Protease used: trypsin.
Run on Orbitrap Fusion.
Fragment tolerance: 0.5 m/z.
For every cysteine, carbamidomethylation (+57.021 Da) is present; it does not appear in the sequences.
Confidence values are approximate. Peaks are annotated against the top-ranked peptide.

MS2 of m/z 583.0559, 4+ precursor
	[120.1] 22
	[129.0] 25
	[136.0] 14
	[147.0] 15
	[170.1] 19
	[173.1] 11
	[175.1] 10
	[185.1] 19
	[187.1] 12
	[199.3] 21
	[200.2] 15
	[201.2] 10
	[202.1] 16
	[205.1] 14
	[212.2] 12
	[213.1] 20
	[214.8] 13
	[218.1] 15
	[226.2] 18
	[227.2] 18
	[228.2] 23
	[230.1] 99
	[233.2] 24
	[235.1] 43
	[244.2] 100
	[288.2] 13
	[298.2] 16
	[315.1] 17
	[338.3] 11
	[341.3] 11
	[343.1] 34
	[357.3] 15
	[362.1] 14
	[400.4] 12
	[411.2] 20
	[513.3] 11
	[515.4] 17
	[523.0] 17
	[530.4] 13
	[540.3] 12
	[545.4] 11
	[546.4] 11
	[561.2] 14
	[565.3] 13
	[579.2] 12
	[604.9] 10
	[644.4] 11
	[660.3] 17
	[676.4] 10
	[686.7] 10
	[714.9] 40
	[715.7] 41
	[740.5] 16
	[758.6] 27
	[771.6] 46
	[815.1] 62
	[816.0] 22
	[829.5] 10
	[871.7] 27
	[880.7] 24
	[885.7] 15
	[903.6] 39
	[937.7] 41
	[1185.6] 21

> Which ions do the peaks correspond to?
* 147.0 = y1
* 244.2 = y2
* 357.3 = y3
* 758.6 = y6
* 686.7 = y11++
* 714.9 = y12++
* 771.6 = y13++
* 815.1 = y14++
* 880.7 = y15++
* 937.7 = y16++
* 230.1 = b2
* 343.1 = b3
* 226.2 = y2-H2O
* 212.2 = b2-H2O
* 202.1 = a2
* 315.1 = a3
* 561.2 = b10++ or y9++
* 604.9 = b11++ or y10++
* 871.7 = y15-H2O++ or y7
* 136.0 = imm(Y)

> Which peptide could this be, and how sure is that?
#1 DNIINMSLGYSHIITYHLPK 0.99

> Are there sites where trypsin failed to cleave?
Missed cleavages: none.

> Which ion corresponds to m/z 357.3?
You are looking at y3 at m/z 357.3, which corresponds to the last 3 residues (LPK), charge 1+.

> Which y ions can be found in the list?
y1, y2, y3, y6, y11, y12, y13, y14, y15 and y16.

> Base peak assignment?
m/z 244.2: y2, the last 2 residues (PK), charge 1+.